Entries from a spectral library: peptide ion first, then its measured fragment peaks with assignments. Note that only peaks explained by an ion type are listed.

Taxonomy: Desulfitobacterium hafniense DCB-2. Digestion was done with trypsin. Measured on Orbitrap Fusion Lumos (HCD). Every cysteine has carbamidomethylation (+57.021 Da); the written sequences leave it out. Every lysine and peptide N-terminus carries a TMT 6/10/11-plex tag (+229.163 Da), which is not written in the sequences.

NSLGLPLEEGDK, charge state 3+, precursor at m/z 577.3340
102.06 [28] [E immonium] 183.15 [291] [internal-LP-CO] 211.15 [172] [internal-LP]
230.17 [260] [tag ion] 241.08 [44] [internal-EE-H2O] 243.14 [29] [internal-LE]
259.09 [28] [internal-EE] 340.19 [121] [internal-PLE] 344.22 [56] [b1]
376.28 [392] [y1] 403.25 [39] [a2] 431.25 [147] [b2]
469.23 [25] [internal-PLEE] 491.31 [119] [y2] 516.34 [50] [a3]
526.32 [22] [b3-H2O] 544.33 [351] [b3] 548.33 [408] [y3]
573.36 [28] [a4] 601.36 [1000] [b4] 659.36 [66] [y4-H2O]
677.37 [278] [y4] 686.45 [311] [a5] 714.44 [729] [b5]
788.40 [86] [y5-H2O] 806.42 [255] [y5] 811.49 [24] [b6]
919.50 [81] [y6] 924.58 [46] [b7] 1016.55 [38] [y7]
How sure: almost certain